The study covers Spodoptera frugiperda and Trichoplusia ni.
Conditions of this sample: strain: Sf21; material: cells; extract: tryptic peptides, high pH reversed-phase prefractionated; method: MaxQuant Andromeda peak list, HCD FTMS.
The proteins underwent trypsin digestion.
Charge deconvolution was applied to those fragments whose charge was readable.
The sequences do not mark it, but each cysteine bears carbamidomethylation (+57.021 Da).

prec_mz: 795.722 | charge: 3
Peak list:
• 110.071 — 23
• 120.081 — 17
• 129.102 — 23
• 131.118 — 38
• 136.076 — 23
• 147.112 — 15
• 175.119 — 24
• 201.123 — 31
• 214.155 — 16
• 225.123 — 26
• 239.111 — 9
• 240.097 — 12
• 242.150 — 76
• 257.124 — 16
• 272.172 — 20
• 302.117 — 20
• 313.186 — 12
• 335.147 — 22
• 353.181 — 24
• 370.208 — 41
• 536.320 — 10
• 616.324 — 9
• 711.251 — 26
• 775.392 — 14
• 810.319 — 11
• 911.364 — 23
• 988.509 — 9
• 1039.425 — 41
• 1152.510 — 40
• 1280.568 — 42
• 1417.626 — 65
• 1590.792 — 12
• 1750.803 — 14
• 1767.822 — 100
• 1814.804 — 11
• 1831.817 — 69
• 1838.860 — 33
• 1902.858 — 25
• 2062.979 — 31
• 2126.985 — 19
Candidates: {"IQQLAPGM[Oxidation]IHQIQTVCSECR": "toss-up", "IQQLAP[Oxidation]GMIHQIQTVCSECR": "long shot"}
Neutral mass: 2384.144 Da
Matched peaks (first sequence):
m/z 110.071: immonium H
m/z 175.119: y1+
m/z 201.123: TV internal
m/z 214.155: a2+
m/z 225.123: b2-NH3+
m/z 242.150: b2+
m/z 257.124: QQ internal
m/z 302.117: PGM[Oxidation] internal
m/z 313.186: QLA internal
m/z 335.147: y2+
m/z 353.181: b3-NH3+
m/z 370.208: b3+
m/z 536.320: b5-H2O+
m/z 711.251: y5+
m/z 810.319: y6+
m/z 911.364: y7+
m/z 1039.425: y8+
m/z 1152.510: y9+
m/z 1280.568: y10+
m/z 1417.626: y11+
m/z 1767.822: y15-CH4SO+
m/z 1814.804: y15-NH3+
m/z 1831.817: y15+
m/z 1838.860: y16-CH4SO+
m/z 1902.858: y16+
m/z 2126.985: y18-NH3+